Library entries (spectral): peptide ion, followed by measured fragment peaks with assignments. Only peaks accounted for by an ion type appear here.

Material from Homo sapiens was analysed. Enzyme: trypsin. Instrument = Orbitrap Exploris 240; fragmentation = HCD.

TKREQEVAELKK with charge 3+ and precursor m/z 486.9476
101.071 3 imm(Q)
101.107 3 imm(K)
102.055 5 imm(E)
129.102 100 y_1-H2O
130.086 19 y_1-NH3
147.113 25 y_1
257.197 3 y_2-H2O
275.207 7 y_2
313.668 2 b_5-NH3++
314.170 3 AEL internal
322.180 2 b_5++
377.695 3 b_6-H2O++
378.189 3 b_6-NH3++
386.700 6 b_6++
388.292 6 y_3
436.236 7 b_7++
471.751 3 b_8++
481.279 4 prec-NH3+++
515.292 3 b_4
517.332 4 y_4
536.274 6 b_9++
588.372 18 y_5
615.349 5 y_10++
643.348 3 b_5
679.393 2 y_11++
687.446 5 y_6
772.398 8 b_6
871.459 3 b_7
942.490 3 b_8
1071.538 6 b_9
Probability: 99%

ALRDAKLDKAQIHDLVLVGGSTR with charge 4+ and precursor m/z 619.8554
110.071 16 imm(H)
175.119 18 y_1
185.164 11 LV-CO internal
189.087 13 ST internal
213.159 6 LV internal
253.092 7 HD internal
420.220 15 y_4
442.253 10 b_8++
456.256 15 b_4
477.241 100 y_5
487.615 10 b_13+++
487.950 10 b_13+++ M+1
506.298 7 b_9++
525.957 92 b_14+++
563.651 60 b_15+++
576.308 63 y_6
596.675 21 b_16+++
655.389 14 b_6
662.390 7 b_12++
689.392 59 y_7
844.977 13 b_15++
845.478 17 b_15++ M+1
883.496 9 b_8
894.509 22 b_16++
901.545 9 y_9
951.049 8 b_17++
951.556 11 b_17++ M+1
1016.570 7 y_10
Probability: 99%

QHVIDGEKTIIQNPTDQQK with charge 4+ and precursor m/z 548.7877
101.071 81 a_1
110.071 18 imm(H)
129.102 90 y_1-H2O
130.086 28 y_1-NH3
147.112 36 y_1
248.113 24 b_2-H2O
249.097 63 b_2-NH3
258.145 17 y_2-NH3
266.125 18 b_2
347.182 17 b_3-H2O
348.167 33 b_3-NH3
358.682 60 y_6++
365.190 25 b_3
386.204 19 y_3-NH3
403.229 16 y_3
461.251 14 b_4-NH3
496.249 22 b_9-NH3++
518.260 29 y_4
552.298 30 b_10-H2O++
552.792 29 b_10-NH3++
575.294 21 b_5-H2O
576.281 21 b_5-NH3
608.840 17 b_11-H2O++
617.842 14 b_11++
619.304 38 y_5
698.348 32 y_6-H2O
716.356 100 y_6
761.357 15 b_7-H2O
762.337 16 b_7-NH3
830.398 15 y_7
Probability: 99%

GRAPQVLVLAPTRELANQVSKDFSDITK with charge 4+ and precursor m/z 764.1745
101.071 18 imm(Q)
102.055 15 imm(E)
120.081 47 imm(F)
129.102 100 y_1-H2O
130.086 11 y_1-NH3
147.112 16 y_1
248.160 15 y_2
361.242 7 y_3
361.717 11 b_7++
411.253 13 b_8++
510.273 6 b_5
609.346 10 b_6
710.367 7 y_6
722.428 14 b_7
821.498 11 b_8
825.393 13 y_7
894.004 12 b_17++
898.474 10 b_25+++
958.034 15 b_18++
1007.576 11 b_19++
1016.529 6 y_18-NH3++
1025.036 8 y_18++
1040.521 18 y_9
1060.551 7 y_19++
Probability: 99%

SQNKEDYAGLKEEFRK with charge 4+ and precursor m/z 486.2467
102.055 6 imm(E)
120.080 4 imm(F)
129.102 100 y_1-H2O
130.086 6 y_1-NH3
136.075 67 imm(Y)
143.117 7 GL-CO internal
147.112 7 y_1
171.112 4 GL internal
199.071 7 b_2-NH3
216.097 20 b_2
243.144 4 NK internal
345.680 4 y_5-H2O++
351.653 4 b_6++
354.685 5 y_5++
359.872 4 y_9+++
418.733 19 y_6++
450.280 15 y_3
503.786 33 y_8++
530.298 4 y_9-H2O++
538.276 4 y_13+++
539.304 44 y_9++
576.294 8 y_14+++
579.320 17 y_4
587.276 4 b_5
620.833 11 y_10++
678.348 8 y_11++
690.352 5 y_5-H2O
702.299 17 b_6
708.364 44 y_5
734.356 6 y_12-NH3++
742.867 18 y_12++
836.459 16 y_6
1006.560 5 y_8
Probability: 99%